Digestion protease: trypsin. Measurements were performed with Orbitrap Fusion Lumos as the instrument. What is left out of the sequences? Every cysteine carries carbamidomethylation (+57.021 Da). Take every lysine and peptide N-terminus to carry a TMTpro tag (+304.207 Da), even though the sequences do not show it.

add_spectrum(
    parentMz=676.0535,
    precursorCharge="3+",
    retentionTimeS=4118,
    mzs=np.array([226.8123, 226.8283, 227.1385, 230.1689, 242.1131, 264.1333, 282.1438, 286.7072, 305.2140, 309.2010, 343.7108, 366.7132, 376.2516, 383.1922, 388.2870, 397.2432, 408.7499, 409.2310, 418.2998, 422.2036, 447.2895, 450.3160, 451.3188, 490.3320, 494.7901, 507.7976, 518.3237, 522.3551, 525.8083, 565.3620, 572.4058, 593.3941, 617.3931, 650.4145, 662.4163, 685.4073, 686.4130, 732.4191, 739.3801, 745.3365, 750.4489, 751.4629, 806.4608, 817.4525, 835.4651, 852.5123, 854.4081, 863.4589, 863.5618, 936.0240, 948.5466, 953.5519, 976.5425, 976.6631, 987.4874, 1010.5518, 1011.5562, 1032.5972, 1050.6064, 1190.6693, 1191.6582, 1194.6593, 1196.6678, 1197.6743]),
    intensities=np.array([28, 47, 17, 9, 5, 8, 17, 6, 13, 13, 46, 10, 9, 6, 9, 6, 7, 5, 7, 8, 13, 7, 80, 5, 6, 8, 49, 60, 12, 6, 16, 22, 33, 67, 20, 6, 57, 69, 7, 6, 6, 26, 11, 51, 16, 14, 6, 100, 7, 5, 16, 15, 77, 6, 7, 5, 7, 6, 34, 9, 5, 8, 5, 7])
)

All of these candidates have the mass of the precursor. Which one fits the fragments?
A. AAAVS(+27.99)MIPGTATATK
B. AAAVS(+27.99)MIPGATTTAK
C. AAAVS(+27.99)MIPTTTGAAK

Chosen: C (AAAVS(+27.99)MIPTTTGAAK). Count of matched b and y ions: 11 for A, 12 for B and 16 for C.

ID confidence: 90%
Assigned peaks: 305.2140 (whole tag), 376.2516 (b1+), 447.2895 (b2+), 451.3188 (y1+), 490.3320 (a3+), 518.3237 (b3+), 522.3551 (y2+), 525.8083 (y8++), 593.3941 (y3+), 617.3931 (b4+), 650.4145 (y4+), 732.4191 (b5+), 751.4629 (y5+), 835.4651 (a6+), 852.5123 (y6+), 863.4589 (b6+), 948.5466 (a7+), 953.5519 (y7+), 976.5425 (b7+), 1032.5972 (y8-H2O+), 1050.6064 (y8+)